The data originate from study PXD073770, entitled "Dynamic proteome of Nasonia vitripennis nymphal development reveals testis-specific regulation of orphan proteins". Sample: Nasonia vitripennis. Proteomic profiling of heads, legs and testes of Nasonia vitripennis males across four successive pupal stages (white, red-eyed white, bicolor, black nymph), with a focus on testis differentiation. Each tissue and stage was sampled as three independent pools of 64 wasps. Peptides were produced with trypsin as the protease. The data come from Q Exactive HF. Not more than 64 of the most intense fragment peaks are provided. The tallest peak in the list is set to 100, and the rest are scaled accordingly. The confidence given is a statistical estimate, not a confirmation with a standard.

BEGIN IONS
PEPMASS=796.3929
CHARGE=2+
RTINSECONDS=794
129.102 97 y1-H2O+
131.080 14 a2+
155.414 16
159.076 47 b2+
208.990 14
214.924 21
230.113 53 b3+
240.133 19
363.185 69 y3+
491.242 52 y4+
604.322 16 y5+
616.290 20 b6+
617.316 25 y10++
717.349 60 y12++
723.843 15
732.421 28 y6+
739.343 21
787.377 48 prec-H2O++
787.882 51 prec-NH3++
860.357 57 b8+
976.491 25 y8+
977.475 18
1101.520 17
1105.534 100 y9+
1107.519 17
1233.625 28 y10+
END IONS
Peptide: SAAEKEEDKIQSEK
Estimated confidence: almost certain
Other contenders: n/a
Mods: none
Share of listed intensity explained: 83%
Residues whose order the peaks leave open: S1-A2, E7-D8, S12-K14